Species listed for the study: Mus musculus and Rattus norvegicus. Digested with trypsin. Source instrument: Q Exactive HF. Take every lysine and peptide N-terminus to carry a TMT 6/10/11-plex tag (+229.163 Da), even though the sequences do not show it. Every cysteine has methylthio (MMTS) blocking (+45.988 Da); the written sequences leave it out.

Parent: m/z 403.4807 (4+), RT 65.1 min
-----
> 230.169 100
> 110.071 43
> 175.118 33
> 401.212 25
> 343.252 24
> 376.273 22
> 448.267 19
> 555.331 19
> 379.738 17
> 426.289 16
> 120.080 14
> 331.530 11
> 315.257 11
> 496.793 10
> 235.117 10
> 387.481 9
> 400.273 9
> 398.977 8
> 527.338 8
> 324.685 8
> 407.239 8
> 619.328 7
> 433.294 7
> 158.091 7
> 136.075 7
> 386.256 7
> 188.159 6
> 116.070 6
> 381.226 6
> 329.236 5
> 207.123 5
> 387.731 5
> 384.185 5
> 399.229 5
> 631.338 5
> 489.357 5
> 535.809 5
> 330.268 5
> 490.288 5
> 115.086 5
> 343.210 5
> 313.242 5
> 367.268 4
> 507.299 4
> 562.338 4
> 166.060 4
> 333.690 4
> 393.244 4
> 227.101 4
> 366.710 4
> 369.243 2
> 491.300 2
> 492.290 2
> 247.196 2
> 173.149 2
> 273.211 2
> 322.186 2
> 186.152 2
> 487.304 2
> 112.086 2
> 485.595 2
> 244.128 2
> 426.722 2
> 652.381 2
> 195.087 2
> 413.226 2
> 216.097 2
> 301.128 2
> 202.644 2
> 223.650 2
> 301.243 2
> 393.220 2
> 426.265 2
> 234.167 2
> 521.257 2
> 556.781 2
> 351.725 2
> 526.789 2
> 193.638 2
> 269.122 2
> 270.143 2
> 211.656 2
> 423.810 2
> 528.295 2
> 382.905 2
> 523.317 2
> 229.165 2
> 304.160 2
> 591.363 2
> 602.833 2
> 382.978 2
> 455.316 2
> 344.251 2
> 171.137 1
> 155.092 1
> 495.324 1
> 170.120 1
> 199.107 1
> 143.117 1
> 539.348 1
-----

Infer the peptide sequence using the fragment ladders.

The precursor, m/z 403.4807 with charge state 4+, has neutral mass 1609.894 Da.

y ladder (C-terminus first), start = water + proton (19.018):
y1 175.118: +156.100 = R
y2 304.160: +129.042 = E
y3 401.212: +97.052 = P
What remains between the final y ion and the whole peptide (MH+)? 1209.69 = a gap that this step does not resolve

Series: b; read from: N-terminus; start: a proton (1.007):
b1 343.252: +342.245 = L/I with the terminal +229.16
b2 490.288: +147.036 = M(+15.99)
b3 619.328: +129.040 = E

The complement of y 401.212 lies 591.37 from b 619.328: a gap that this step does not resolve

These steps get as far as LM[Oxidation]E[591.37 Da]PER, leaving the gaps open. Read L as L or I.

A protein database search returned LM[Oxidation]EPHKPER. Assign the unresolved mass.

591.37 = PHK[TMT6plex] (calculated 591.370)
The peptide's calculated mass is 1609.902 Da.

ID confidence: 0.99
What each peak is:
175.118: y1+
304.160: y2+
401.212: y3+
379.738: y4++
448.267: y5++
496.793: y6++
331.530: y6+++
343.252: b1+
490.288: b2+
619.328: b3+
158.091: y1-NH3+
384.185: y3-NH3+
426.289: b2-CH4SO+
555.331: b3-CH4SO+
652.381: b4-CH4SO+
315.257: a1+
387.481: precursor-CH4SO++++
398.977: precursor-H2O++++
110.071: imm H
112.086: imm R-NH3
230.169: cleaved tag
387.731: precursor-CH4SO++++ isotope
399.229: precursor-H2O++++ isotope